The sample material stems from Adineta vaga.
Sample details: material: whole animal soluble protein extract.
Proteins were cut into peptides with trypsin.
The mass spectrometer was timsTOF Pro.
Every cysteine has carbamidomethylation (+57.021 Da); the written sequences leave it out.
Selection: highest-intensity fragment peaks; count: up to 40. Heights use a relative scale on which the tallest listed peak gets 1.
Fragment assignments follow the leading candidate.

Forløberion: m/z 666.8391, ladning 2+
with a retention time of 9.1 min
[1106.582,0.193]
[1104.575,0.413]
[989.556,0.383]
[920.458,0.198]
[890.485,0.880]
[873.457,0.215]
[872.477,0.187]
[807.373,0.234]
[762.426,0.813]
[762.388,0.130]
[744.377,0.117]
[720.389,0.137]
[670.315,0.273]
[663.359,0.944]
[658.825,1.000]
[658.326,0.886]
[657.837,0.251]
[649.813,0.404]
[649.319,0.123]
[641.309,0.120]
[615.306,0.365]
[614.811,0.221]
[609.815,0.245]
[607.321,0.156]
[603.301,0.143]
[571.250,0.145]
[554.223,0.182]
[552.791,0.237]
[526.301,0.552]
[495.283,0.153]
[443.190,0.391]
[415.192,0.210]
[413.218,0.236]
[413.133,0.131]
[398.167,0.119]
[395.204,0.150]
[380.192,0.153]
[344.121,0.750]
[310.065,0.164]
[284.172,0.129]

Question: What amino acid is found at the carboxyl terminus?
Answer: K, lysine.

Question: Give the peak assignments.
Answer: y2 +HK 284.172 | y3 +E 413.218 | y4 +I 526.301 | y5 +H 663.359 | y6 +V 762.426 | y7 +Q 890.485 | y8 +V 989.556 | y8(2+) 495.283 | y9 +D 1104.575 | y9(2+) 552.791 | y10(2+) +N 609.815 | b3 +NND 344.121 | b4 +V 443.190 | b5 +Q 571.250 | b6 +V 670.315 | b7 +H 807.373 | b8 +I 920.458 | y3-18 395.204 | y7-18 872.477 | y7-17 873.457 | b5-17 554.223 | a4 415.192 | prec-18(2+) 657.837 | prec-17(2+) 658.326 | internal-HIE 380.192 | prec-17(2+) iso1 658.825

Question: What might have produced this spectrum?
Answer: NNDVQVHIEHK [99%]

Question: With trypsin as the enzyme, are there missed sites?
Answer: Zero.